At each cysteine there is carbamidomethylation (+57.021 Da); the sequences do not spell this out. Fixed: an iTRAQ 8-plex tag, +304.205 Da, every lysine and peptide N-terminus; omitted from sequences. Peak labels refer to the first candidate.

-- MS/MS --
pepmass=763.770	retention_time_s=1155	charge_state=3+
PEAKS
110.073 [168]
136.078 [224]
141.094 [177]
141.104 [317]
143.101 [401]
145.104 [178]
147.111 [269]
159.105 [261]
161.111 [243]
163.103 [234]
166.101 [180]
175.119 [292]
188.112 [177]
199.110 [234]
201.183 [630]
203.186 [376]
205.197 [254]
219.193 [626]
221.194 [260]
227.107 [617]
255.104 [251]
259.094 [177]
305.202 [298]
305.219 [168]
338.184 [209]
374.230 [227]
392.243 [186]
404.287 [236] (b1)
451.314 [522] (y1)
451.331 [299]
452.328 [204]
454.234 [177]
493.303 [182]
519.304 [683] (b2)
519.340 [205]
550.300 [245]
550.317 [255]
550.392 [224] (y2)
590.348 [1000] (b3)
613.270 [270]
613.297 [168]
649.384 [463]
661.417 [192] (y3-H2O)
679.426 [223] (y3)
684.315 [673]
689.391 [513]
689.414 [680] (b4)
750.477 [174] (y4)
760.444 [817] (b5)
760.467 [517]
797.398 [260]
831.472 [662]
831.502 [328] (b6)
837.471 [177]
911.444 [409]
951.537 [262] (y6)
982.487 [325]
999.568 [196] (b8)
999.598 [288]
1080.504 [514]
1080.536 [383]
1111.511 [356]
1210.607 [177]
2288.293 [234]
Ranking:
#1 VDAVAAPAPEINSAEVK (0.99)
Matched intensity: 26%; Protein: Rhodanese domain-containing protein (Ahy_B06g081447, A0A444YL53); Location: 397-413; Observed mass: 2288.288 Da

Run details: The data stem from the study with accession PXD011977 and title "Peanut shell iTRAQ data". Organism: Arachis hypogaea. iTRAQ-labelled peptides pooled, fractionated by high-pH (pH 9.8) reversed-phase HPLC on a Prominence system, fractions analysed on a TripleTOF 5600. Sample details: run type: fraction series; material: shell; extract: high-pH reversed-phase peptide fraction; itraq channels: mixed treatment conditions. The sample was digested using trypsin. Measurements were performed with TripleTOF 5600 as the instrument.